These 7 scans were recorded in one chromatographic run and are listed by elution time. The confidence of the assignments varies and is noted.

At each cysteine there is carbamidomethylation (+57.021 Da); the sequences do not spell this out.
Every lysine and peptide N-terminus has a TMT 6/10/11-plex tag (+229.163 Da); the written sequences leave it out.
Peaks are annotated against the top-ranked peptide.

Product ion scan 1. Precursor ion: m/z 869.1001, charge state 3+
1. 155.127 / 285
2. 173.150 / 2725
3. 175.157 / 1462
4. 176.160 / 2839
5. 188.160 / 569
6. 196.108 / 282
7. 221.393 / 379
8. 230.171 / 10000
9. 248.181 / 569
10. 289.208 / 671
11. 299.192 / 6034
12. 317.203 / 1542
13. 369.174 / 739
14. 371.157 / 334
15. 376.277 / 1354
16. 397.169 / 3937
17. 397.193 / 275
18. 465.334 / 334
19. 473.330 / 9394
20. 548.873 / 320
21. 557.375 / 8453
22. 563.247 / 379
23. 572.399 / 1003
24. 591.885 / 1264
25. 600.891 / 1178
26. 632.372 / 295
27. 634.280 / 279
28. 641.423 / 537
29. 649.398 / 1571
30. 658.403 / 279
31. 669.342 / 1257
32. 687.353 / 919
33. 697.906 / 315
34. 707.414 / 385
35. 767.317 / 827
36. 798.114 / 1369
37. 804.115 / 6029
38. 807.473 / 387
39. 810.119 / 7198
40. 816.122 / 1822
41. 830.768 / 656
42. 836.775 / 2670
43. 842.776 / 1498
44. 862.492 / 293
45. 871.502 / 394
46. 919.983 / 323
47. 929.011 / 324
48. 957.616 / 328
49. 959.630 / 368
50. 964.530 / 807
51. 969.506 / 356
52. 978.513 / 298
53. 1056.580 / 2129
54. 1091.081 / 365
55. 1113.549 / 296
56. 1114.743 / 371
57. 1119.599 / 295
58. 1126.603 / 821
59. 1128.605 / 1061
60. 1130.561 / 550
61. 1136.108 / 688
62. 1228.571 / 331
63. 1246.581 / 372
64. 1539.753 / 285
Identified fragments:
376.277 → y1
473.330 → y2
572.399 → y3
465.334 → y4^2
557.375 → y6^2
919.983 → y12^2
397.169 → b1
767.317 → b5
591.885 → y7-H3PO4^2
649.398 → y8-H3PO4^2
563.247 → b3-H2O
634.280 → b4-H2O
669.342 → b5-H3PO4
369.174 → a1
371.157 → PSAD internal
641.423 → PSKV internal
230.171 → cleaved tag
Rank 1: S[+79.9663]PSADQSLDDS[+79.9663]PSKVPK
Confidence: likely
Next best: S[+79.9663]PSADQS[+79.9663]LDDSPSKVPK [long shot]

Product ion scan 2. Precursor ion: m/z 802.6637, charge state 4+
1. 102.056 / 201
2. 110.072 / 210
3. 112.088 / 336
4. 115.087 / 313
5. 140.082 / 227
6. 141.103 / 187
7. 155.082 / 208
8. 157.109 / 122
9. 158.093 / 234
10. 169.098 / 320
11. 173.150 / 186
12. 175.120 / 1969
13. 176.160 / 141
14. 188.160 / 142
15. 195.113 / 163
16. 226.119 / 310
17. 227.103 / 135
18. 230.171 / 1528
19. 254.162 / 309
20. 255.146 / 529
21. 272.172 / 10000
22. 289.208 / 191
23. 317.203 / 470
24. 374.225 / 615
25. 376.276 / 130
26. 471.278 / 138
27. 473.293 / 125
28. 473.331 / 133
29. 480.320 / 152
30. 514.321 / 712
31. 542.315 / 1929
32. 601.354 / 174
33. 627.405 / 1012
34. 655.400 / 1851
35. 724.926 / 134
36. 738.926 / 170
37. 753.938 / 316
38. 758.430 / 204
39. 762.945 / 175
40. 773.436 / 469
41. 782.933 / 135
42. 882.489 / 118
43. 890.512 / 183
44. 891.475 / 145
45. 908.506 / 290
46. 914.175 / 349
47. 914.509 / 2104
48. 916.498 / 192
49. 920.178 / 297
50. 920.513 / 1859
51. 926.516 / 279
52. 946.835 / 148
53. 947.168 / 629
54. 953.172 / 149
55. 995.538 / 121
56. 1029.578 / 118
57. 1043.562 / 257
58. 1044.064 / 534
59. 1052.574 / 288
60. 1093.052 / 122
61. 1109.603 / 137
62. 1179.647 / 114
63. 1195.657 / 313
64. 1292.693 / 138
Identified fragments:
175.120 → y1
272.172 → y2
317.203 → b1
374.225 → b2
471.278 → b3
542.315 → b4
655.400 → b5
738.926 → b13^2
157.109 → y1-H2O
158.093 → y1-NH3
254.162 → y2-H2O
255.146 → y2-NH3
773.436 → b14-H3PO4^2
289.208 → a1
514.321 → a4
627.405 → a5
141.103 → PA-CO internal
155.082 → GP internal
169.098 → PA internal
195.113 → PP internal
226.119 → GPA internal
227.103 → PE internal
473.293 → KD internal
601.354 → QKD internal
102.056 → imm(E)
112.088 → imm(R-NH3)
230.171 → cleaved tag
Rank 1: SGPALPPEGTLARS[+79.9663]PSIDS[+79.9663]IQKDPR
Confidence: toss-up
Next best: SGPALPPEGTLARS[+79.9663]PS[+79.9663]IDSIQKDPR [long shot]

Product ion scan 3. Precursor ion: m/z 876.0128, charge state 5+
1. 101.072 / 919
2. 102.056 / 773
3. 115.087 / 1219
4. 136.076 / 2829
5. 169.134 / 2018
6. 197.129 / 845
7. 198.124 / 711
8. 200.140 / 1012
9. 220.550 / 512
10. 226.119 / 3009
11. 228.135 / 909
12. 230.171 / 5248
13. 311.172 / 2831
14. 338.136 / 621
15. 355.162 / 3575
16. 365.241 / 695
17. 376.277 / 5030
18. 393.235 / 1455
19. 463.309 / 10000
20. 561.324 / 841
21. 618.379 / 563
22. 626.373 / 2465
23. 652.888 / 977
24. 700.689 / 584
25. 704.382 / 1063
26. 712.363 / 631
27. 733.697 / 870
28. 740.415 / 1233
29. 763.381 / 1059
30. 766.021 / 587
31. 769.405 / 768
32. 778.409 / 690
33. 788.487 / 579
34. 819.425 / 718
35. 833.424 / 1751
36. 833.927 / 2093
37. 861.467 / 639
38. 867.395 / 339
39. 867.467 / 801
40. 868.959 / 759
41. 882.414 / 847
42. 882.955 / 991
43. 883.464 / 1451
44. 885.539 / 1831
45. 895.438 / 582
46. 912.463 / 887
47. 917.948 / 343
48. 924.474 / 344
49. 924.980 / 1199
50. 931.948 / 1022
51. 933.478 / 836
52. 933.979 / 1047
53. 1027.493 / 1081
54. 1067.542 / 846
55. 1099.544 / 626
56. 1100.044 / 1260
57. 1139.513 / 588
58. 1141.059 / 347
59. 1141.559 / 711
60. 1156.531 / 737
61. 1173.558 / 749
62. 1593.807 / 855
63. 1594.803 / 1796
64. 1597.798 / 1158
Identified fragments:
376.277 → y1
463.309 → y2
626.373 → y3
740.415 → y4
912.463 → y6
1027.493 → y7
1156.531 → y8
393.235 → b1
882.414 → b11^2
931.948 → b12^2
895.438 → y6-NH3
1139.513 → y8-NH3
561.324 → b3-H3PO4
763.381 → b5-H3PO4
704.382 → b9-H3PO4^2
833.424 → b11-H3PO4^2
882.955 → b12-H3PO4^2
933.478 → b13-H3PO4^2
1099.544 → b16-H3PO4^2
365.241 → a1
169.134 → PV-CO internal
197.129 → PV internal
198.124 → PQ-CO internal
200.140 → NI-CO internal
226.119 → PQ internal
228.135 → NI internal
311.172 → PVN internal
355.162 → PQE internal
101.072 → imm(Q)
102.056 → imm(E)
136.076 → imm(Y)
230.171 → cleaved tag
833.927 → b11-H3PO4^2 13C
883.464 → b12-H3PO4^2 13C
933.979 → b13-H3PO4^2 13C
1100.044 → b16-H3PO4^2 13C
Rank 1: YVS[+79.9663]SDGTEKEEVTM[+15.9949]QGM[+15.9949]PQEPVNIEDGDNYSK
Confidence: likely
Next best: YVSS[+79.9663]DGTEKEEVTM[+15.9949]QGM[+15.9949]PQEPVNIEDGDNYSK [long shot]; YVSSDGT[+79.9663]EKEEVTM[+15.9949]QGM[+15.9949]PQEPVNIEDGDNYSK [long shot]

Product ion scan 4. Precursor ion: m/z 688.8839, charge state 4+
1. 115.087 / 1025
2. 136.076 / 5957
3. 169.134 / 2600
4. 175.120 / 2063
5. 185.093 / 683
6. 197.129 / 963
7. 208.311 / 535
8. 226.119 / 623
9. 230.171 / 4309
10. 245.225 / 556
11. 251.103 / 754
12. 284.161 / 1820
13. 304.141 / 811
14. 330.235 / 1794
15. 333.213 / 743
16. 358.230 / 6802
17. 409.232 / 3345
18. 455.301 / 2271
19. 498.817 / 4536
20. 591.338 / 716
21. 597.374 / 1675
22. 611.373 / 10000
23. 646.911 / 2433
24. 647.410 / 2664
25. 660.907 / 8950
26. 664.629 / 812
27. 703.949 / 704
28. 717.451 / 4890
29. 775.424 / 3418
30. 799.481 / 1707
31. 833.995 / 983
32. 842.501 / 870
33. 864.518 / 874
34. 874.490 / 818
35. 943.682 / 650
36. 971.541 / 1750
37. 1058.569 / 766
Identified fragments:
175.120 → y1
409.232 → y3
358.230 → b1
455.301 → b4^2
498.817 → b5^2
611.373 → b7^2
660.907 → b8^2
717.451 → b9^2
842.501 → b11^2
591.338 → y5-H3PO4
775.424 → y7-H3PO4
874.490 → y8-H3PO4
971.541 → y9-H3PO4
1058.569 → y10-H3PO4
330.235 → a1
169.134 → PV-CO internal
185.093 → SP internal
197.129 → PV internal
226.119 → PQ internal
251.103 → YS internal
284.161 → SPV internal
864.518 → PPKSPQ internal
136.076 → imm(Y)
230.171 → cleaved tag
Rank 1: QPPKSPQVLYSPVSPLS[+79.9663]PHR
Confidence: very likely
Next best: none
Chemical formula: C117[13C]8H201N30[15N]2O35P
Theoretical neutral mass: 2751.4879 Da

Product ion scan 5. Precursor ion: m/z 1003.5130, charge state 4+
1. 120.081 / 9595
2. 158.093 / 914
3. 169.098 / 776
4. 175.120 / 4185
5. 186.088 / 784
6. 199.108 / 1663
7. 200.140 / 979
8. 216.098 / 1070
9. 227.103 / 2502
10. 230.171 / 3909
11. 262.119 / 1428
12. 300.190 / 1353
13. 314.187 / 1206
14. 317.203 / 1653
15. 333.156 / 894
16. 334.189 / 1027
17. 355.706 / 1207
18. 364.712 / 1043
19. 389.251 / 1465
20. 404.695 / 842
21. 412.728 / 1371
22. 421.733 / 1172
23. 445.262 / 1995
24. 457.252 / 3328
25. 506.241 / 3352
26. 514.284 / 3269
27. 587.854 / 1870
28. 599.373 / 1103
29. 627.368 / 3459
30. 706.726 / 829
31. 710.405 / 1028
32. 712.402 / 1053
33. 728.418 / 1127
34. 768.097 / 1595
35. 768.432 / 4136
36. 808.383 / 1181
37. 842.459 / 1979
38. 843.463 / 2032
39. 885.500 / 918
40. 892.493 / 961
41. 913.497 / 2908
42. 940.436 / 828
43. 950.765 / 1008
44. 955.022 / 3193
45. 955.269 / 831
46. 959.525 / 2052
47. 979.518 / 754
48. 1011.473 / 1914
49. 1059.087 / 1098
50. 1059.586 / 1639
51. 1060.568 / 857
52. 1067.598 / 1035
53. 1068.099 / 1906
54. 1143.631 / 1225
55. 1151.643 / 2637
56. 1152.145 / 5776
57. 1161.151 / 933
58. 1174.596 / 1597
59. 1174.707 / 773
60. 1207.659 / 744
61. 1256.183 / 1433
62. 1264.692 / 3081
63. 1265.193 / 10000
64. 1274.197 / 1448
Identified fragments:
175.120 → y1
389.251 → y3
1174.707 → y8
587.854 → y8^2
317.203 → b1
445.262 → b2
940.436 → b6
1011.473 → b7
158.093 → y1-NH3
892.493 → y14-H3PO4^2
1067.598 → y17-H3PO4^2
1151.643 → y19-H3PO4^2
1264.692 → y21-H3PO4^2
514.284 → b3-H3PO4
627.368 → b4-H3PO4
728.418 → b5-H3PO4
808.383 → b5-H2O
842.459 → b6-H3PO4
913.497 → b7-H3PO4
1060.568 → b8-H3PO4
333.156 → NAF internal
120.081 → imm(F)
230.171 → cleaved tag
843.463 → b6-H3PO4 13C
1068.099 → y17-H3PO4^2 13C
1152.145 → y19-H3PO4^2 13C
Rank 1: SQS[+79.9663]LTNAFNLPEPAPPRPSLS[+79.9663]QDEVKAETIR
Confidence: toss-up
Next best: SQS[+79.9663]LTNAFNLPEPAPPRPS[+79.9663]LSQDEVKAETIR [toss-up]

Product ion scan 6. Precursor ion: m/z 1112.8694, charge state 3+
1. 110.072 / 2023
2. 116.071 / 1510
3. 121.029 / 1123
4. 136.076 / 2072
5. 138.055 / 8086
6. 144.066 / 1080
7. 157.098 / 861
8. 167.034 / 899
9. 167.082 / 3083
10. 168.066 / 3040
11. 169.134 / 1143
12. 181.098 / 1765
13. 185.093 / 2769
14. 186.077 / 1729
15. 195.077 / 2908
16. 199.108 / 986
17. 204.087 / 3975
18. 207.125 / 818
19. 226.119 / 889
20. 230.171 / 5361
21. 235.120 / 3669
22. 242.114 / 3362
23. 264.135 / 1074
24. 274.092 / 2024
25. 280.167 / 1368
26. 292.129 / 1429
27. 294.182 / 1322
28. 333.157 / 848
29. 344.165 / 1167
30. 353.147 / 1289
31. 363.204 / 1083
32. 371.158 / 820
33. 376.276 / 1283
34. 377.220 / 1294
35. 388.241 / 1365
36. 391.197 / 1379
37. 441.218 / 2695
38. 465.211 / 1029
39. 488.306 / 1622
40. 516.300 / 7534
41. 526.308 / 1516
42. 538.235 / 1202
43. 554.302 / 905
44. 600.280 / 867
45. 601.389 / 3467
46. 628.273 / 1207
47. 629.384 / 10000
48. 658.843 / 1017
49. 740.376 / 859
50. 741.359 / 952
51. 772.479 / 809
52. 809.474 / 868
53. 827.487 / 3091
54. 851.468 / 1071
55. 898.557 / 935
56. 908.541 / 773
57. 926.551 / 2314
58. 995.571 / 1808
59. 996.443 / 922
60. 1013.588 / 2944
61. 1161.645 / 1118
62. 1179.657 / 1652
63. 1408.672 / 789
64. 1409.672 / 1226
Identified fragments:
116.071 → y1
388.241 → b2
516.300 → b3
629.384 → b4
827.487 → b6
926.551 → b7
1013.588 → b8
185.093 → y2-H3PO4
242.114 → y3-H3PO4
371.158 → y4-H3PO4
1408.672 → y13-H3PO4
809.474 → b6-H2O
908.541 → b7-H2O
995.571 → b8-H2O
1179.657 → b10-H3PO4
488.306 → a3
601.389 → a4
898.557 → a7
294.182 → PPV internal
344.165 → PVM[+15.9949] internal
441.218 → PPVM[+15.9949] internal
465.211 → PHTE internal
554.302 → PPVM[+15.9949]I internal
628.273 → PHTEY internal
741.359 → PHTEYI internal
110.072 → imm(H)
136.076 → imm(Y)
230.171 → cleaved tag
1409.672 → y13-H3PO4 13C
Rank 1: GTQLPTVSPS[+79.9663]PPVM[+15.9949]IPTVPHTEYIEGS[+79.9663]P
Confidence: toss-up
Next best: GTQLPTVSPS[+79.9663]PPVM[+15.9949]IPT[+79.9663]VPHTEYIEGSP [long shot]; GTQLPTVSPS[+79.9663]PPVM[+15.9949]IPTVPHT[+79.9663]EYIEGSP [long shot]

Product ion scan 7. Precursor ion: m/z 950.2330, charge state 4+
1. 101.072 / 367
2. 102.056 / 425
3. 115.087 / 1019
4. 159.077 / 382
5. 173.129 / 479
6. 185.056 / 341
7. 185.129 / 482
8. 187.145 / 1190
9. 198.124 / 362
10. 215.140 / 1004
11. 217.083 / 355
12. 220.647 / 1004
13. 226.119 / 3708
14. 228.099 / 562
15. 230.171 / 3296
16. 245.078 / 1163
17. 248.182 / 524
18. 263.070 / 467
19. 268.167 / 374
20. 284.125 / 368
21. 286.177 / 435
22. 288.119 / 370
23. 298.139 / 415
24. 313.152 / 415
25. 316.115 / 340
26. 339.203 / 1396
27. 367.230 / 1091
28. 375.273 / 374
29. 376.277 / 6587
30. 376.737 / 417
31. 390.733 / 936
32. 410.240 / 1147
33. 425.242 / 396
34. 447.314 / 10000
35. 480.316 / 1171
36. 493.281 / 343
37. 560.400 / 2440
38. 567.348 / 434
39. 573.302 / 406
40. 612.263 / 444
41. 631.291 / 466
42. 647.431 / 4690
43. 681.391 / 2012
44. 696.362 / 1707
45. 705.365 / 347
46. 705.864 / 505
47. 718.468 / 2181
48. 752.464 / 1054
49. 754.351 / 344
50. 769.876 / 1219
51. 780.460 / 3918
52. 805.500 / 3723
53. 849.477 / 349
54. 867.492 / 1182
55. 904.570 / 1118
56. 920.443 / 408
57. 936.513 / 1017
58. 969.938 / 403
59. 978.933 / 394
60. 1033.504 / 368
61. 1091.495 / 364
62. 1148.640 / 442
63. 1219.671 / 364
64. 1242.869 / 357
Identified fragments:
376.277 → y1
447.314 → y2
560.400 → y3
647.431 → y4
718.468 → y5
805.500 → y6
904.570 → y7
1148.640 → y9
1219.671 → y10
367.230 → b1
480.316 → b2
567.348 → b3
681.391 → b4
780.460 → b5
390.733 → b5^2
867.492 → b6
754.351 → b12^2
849.477 → b6-H2O
425.242 → b6-H2O^2
936.513 → b7-H3PO4
631.291 → b10-H2O^2
705.365 → b12-H3PO4^2
752.464 → a5
159.077 → TG internal
185.129 → LA internal
187.145 → TL-CO internal
198.124 → PQ-CO internal
215.140 → TL internal
217.083 → DE-CO internal
226.119 → PQ internal
245.078 → DE internal
263.070 → DM[+15.9949] internal
268.167 → LAT-H2O internal
286.177 → LAT internal
313.152 → SPQ internal
316.115 → ADE internal
339.203 → PQL internal
410.240 → PQLA internal
101.072 → imm(Q)
102.056 → imm(E)
230.171 → cleaved tag
705.864 → b12-H3PO4^2 13C
Rank 1: HLSNVSS[+79.9663]TGSIDM[+15.9949]VDSPQLATLADEVSASLAK
Confidence: long shot
Next best: HLSNVSSTGS[+79.9663]IDM[+15.9949]VDSPQLATLADEVSASLAK [long shot]; HLSNVSST[+79.9663]GSIDM[+15.9949]VDSPQLATLADEVSASLAK [long shot]

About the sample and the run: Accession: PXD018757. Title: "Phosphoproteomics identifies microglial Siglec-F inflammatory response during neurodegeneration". The sample originates from Mus musculus. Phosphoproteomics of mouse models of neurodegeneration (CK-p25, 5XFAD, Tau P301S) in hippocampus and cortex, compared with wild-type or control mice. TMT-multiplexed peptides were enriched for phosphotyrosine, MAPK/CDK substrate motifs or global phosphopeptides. Recorded for this sample: method: TMT labelled, phosphopeptide enrichment, LC-MS/MS. The proteins underwent trypsin digestion. Ion dissociation was performed by HCD.